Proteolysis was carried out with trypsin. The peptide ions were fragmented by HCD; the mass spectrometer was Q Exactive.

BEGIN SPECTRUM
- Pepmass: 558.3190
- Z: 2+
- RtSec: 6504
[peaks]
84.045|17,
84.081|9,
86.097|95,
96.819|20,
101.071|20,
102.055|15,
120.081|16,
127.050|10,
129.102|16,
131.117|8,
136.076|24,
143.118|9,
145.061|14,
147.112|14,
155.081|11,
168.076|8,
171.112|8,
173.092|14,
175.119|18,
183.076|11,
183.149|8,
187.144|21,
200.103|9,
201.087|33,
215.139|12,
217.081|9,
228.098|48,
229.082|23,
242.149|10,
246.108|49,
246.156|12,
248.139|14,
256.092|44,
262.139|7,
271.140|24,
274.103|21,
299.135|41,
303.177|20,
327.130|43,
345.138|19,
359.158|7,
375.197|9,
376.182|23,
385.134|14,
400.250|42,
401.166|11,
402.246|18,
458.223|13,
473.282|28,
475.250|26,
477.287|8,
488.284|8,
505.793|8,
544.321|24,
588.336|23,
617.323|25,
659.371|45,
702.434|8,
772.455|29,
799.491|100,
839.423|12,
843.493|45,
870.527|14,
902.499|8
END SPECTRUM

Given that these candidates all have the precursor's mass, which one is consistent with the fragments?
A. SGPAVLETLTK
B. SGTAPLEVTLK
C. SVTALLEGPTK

Which one? B, SGTAPLEVTLK.

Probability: 0.99
What each peak is: imm(E-H2O) (84.045) | imm(K-NH3) (84.081) | imm(L/I) (86.097) | imm(E) (102.055) | b2-H2O+ (127.050) | y1-H2O+ (129.102) | b2+ (145.061) | y1+ (147.112) | b3-H2O+ (228.098) | b3+ (246.108) | b4-H2O+ (299.135) | y7++ (400.250) | y9-H2O++ (477.287) | y10-H2O++ (505.793) | y6+ (702.434) | y7+ (799.491) | y8+ (870.527)
Probable second peptide in the scan: DTTTIVAEGNEAAVGAR, 3+, precursor 558.95. Ions: y1+ (175.119) | b2+ (217.081) | y2+ (246.156) | y3+ (303.177) | y4+ (402.246) | y5+ (473.282) | y6+ (544.321)